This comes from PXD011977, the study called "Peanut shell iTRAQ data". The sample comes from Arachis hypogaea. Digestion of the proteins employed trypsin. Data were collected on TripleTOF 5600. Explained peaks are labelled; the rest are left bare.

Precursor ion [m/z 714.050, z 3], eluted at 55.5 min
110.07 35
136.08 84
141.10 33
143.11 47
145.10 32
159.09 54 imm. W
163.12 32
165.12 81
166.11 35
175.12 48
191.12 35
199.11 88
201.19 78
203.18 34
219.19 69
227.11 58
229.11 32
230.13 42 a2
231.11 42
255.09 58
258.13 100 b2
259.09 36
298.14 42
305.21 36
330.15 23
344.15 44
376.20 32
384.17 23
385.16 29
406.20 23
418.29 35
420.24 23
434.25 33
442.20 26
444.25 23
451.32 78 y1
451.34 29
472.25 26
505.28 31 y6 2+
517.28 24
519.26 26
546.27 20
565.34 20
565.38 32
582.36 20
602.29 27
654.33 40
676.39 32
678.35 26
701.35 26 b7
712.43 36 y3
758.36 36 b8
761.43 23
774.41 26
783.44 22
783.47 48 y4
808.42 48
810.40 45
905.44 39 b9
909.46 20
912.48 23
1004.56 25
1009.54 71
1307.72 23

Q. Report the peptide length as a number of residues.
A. 17 residues long.

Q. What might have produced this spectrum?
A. WAMLGAAGFIIPEAFNK(itraq8) 99%

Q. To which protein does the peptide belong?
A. Chlorophyll a-b binding protein, chloroplastic (Ahy_B05g074170, A0A444YY35), residues 161 to 177; the same sequence is also encoded elsewhere (other genes: 1).

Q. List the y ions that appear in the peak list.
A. y1, y3, y4 and y6.